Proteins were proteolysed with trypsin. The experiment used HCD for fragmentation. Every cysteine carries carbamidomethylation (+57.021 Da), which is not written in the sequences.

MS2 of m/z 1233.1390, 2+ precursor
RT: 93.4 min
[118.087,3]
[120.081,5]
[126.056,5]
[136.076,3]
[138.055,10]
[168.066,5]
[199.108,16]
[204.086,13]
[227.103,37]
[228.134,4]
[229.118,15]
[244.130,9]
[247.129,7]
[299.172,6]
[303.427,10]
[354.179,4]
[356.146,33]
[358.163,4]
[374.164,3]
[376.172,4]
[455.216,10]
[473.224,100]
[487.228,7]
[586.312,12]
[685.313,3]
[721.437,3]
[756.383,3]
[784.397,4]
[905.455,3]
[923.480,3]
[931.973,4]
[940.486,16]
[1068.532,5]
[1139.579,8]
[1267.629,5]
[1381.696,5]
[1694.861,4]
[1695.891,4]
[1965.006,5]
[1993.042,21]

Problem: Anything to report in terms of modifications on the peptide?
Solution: Nope.

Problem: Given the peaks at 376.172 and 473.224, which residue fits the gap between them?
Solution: The peaks are 97.052 apart, matching proline (P) with residue mass 97.053.

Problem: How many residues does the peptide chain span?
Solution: It has 24 residues.

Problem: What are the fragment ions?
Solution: y1+ at 118.09 | y2+ at 247.13 | y3+ at 376.17 | y4+ at 473.22 | y5+ at 586.31 | b4+ at 487.23 | b7+ at 784.40 | b10+ at 1068.53 | b11+ at 1139.58 | b13+ at 1267.63 | b14+ at 1381.70 | b17+ at 1694.86 | b19++ at 940.49 | b20+ at 1993.04 | y2-H2O+ at 229.12 | y3-H2O+ at 358.16 | y4-H2O+ at 455.22 | b19-NH3++ at 931.97 | internal PE-CO at 199.11 | internal PE at 227.10 | internal NL at 228.13 | internal NLA at 299.17 | internal PEE at 356.15

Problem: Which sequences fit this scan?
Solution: TNDRPSIGNLAGANSLLNALPEEV
How sure: 99%

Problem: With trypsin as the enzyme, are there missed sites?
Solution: Missed sites: 0.

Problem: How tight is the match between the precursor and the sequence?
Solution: Using the theoretical m/z of 1233.1352, one obtains an error of +3.1 ppm.

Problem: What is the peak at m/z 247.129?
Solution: The peak at m/z 247.129 belongs to y2+, i.e. the last 2 residues (EV), charge 1+.

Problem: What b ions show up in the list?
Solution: b4, b7, b10, b11, b13, b14, b17, b19 and b20.